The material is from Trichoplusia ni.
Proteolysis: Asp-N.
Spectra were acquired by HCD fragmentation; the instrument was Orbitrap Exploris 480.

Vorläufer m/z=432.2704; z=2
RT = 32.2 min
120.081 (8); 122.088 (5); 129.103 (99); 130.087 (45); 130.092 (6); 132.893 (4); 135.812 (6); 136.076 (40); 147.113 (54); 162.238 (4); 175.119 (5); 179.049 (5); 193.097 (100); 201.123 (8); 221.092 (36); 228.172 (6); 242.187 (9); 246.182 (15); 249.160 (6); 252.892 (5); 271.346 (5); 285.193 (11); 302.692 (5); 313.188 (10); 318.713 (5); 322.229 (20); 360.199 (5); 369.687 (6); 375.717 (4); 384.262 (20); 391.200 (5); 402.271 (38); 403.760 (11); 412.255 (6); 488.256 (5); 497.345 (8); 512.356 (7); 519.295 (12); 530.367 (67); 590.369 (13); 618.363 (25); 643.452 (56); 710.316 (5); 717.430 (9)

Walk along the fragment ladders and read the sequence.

The uncharged mass of the precursor at m/z 432.2704 (2+) is 862.526 Da.

The y series goes from the C-terminus, and its starting value is water plus a proton (19.018):
y1 147.113: +128.095 = K
y2 246.182: +99.069 = V
y(n) 402.271: +156.089 = a gap that may be R, or G + V (this step gives no order)
y(n) 530.367: +128.096 = K
y(n) 643.452: +113.085 = L/I
Mass difference, last y ion to MH+: 220.08 = a gap that may be G + Y (this step gives no order)

b ions in order from the N-terminus, measured from a proton (1.007):
b2 221.092: +220.085 = a gap that may be G + Y (this step gives no order)
b(n) 519.295: +298.203 = a gap (residues unknown)
b(n) 618.363: +99.068 = V
b(n) 717.430: +99.067 = V
Step from the last b ion to MH+ less water: 128.09 = K

Given the precursor mass, the b ion at 519.295 and the y ion at 402.271 break bonds that are 57.03 apart: G

Combined: {220.085}LKGVVK. These steps give only the mass of each gap. Each L may be isoleucine.

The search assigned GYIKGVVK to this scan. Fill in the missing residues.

GY weighs 220.085, for the gap of 220.085.
Peptide mass: 862.528 Da (calculated).

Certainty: 99%
Annotated peaks: {"a2": 193.10, "y1-H2O": 129.10, "y5": 530.37, "y6": 643.45, "y1": 147.11, "y1-NH3": 130.09, "Imm-Y": 136.08, "y4": 402.27, "b2": 221.09, "b6": 618.36, "y4-H2O": 384.26, "y6 2+": 322.23, "y2": 246.18, "a6": 590.37, "b5": 519.30, "y7 2+": 403.76, "internal KGV": 285.19, "b7": 717.43, "internal IK": 242.19, "y2-H2O": 228.17}